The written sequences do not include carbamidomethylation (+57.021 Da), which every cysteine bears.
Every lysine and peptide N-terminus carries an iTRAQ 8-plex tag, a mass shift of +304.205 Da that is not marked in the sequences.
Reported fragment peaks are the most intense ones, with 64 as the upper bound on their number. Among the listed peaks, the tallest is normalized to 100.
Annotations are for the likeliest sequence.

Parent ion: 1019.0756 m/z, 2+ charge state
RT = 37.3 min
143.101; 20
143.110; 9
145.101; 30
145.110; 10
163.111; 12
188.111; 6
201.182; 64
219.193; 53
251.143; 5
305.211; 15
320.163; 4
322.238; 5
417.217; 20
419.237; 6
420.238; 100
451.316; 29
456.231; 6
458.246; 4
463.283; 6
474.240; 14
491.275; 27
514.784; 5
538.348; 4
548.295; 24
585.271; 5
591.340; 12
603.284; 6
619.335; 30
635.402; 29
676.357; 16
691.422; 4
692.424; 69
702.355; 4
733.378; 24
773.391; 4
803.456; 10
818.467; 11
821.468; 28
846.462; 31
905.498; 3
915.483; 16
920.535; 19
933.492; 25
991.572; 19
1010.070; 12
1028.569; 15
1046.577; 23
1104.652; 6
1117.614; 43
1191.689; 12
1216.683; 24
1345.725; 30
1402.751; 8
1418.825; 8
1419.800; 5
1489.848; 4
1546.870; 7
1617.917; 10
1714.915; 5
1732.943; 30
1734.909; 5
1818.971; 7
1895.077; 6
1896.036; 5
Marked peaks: 420.238 b1, 692.424 y4, 1117.614 b10, 846.462 b7, 619.335 b4, 1345.725 b12, 635.402 y3, 451.316 y1, 821.468 y5, 491.275 b2, 933.492 b8, 548.295 b3, 733.378 b6, 1216.683 b11, 1046.577 b9, 920.535 y6, 991.572 y7, 676.357 b5, 915.483 b8-H2O, 305.211 tag ion, 1028.569 b9-H2O, 591.340 a4, 1010.070 precursor-H2O++, 1191.689 y9, 818.467 a7, 1617.917 y15, 803.456 y5-H2O, 1402.751 b13, 1418.825 y12, 1546.870 y14, 463.283 a2, 1104.652 y8, 538.348 y2, 1489.848 y13, 905.498 a8
Match: DAGAGGLSLAVEGPSK (confident, 99%)
Chemical formula: C74[13C]14H149N23[15N]2O29
Monoisotopic mass: 2036.1363 Da
Error: +0.1 ppm
Matched intensity: 68%
Bond coverage: 15 of 15
Precursor neutral mass: 2036.137 Da
Order not shown by the fragments: none

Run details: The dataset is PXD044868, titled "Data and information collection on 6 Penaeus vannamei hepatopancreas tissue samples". Material from Penaeus vannamei was analysed. Shrimp (Penaeus vannamei) were injected with dsRNA against interferon regulatory factor (PvIRF) or control EGFP dsRNA, then infected with white spot syndrome virus 12 h later. Hepatopancreas was collected 12 h after infection, pooled into three subgroups per group, and profiled by iTRAQ quantitative proteomics. Sample conditions: material: hepatopancreas; treatment: white spot syndrome virus infection; time: 12 h post infection. The enzyme used for digestion was trypsin. Acquisition was done on Q Exactive HF.